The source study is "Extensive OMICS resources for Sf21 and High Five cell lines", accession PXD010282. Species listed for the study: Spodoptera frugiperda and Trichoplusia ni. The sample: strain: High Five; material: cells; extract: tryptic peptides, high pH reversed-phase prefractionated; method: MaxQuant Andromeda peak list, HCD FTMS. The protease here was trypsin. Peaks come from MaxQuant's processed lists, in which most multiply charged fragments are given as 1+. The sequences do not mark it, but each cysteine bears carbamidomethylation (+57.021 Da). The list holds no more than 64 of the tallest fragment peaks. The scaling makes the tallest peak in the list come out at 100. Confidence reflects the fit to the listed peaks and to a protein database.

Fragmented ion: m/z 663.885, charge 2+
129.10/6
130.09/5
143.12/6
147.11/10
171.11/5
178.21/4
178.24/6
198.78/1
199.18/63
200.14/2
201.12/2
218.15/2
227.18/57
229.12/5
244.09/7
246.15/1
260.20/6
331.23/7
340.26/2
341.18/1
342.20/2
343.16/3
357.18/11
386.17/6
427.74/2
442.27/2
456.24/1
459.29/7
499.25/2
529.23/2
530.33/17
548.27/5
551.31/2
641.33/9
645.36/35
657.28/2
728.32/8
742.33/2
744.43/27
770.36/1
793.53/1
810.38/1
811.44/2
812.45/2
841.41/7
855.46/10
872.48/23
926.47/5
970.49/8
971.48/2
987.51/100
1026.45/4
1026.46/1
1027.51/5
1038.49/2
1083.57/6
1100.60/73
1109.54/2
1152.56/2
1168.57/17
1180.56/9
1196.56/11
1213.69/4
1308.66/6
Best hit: LLIDQVDAQALK (0.99)
PTMs: none
Formula: C59H103N15O19
Calculated mass: 1325.7555 Da
Intensity explained: 77%
Bond coverage: 10 of 11
Protein match: Bifunctional glutamate/proline--tRNA ligase (LOC113498448, A0A7E5W0U1)
Location: 551-562
Species: Trichoplusia ni
Observed mass: 1325.755 Da
Assigned peaks:
* 987.51 = y9+
* 1100.60 = y10+
* 199.18 = a2+
* 227.18 = b2+
* 645.36 = y6+
* 744.43 = y7+
* 872.48 = y8+
* 530.33 = y5+
* 357.18 = int. IDQ
* 147.11 = y1+
* 855.46 = y8-NH3+
* 970.49 = y9-NH3+
* 331.23 = y3+
* 459.29 = y4+
* 244.09 = int. DQ
* 129.10 = y1-H2O+
* 1083.57 = y10-NH3+
* 386.17 = int. DAQA
* 260.20 = y2+
* 130.09 = y1-NH3+
* 229.12 = int. ID
* 343.16 = int. DQV
* 201.12 = int. ID-CO
* 340.26 = b3+
* 442.27 = y4-NH3+
* 342.20 = int. LID
* 427.74 = y8-H2O++